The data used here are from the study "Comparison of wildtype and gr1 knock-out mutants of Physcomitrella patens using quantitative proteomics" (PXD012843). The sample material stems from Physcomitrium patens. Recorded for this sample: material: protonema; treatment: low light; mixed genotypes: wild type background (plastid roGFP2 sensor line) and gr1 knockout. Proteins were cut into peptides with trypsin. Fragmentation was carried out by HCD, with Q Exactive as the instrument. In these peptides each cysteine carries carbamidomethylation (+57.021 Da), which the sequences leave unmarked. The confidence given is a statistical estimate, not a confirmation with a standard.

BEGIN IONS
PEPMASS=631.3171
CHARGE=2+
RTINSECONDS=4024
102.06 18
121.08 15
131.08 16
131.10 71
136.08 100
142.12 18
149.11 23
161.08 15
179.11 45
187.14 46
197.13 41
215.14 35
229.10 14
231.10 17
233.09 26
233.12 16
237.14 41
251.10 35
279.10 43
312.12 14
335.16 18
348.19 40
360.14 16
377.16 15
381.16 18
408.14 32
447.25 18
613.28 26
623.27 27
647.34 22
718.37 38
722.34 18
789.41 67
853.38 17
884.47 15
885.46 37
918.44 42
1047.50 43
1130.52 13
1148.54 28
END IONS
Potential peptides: {"LTEEAAEAVGGSK": "99%"}
Formula: C52H88N14O22
Bonds covered: 8 of 12
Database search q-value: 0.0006
Source protein: L-gulonolactone oxidase (LOC112280369, A0A2K1KXQ7)
Measured neutral mass: 1260.620 Da
Order not shown by the fragments: E7-A8, G10-K13
Identified fragments: E immonium (102.06), a_2 (187.14), b_2-H2O (197.13), b_2 (215.14), y_4 (348.19), TEE internal (360.14), y_5 (447.25), y_7 (647.34), y_8 (718.37), y_9 (789.41), y_10 (918.44), y_11 (1047.50), y_12-H2O (1130.52), y_12 (1148.54)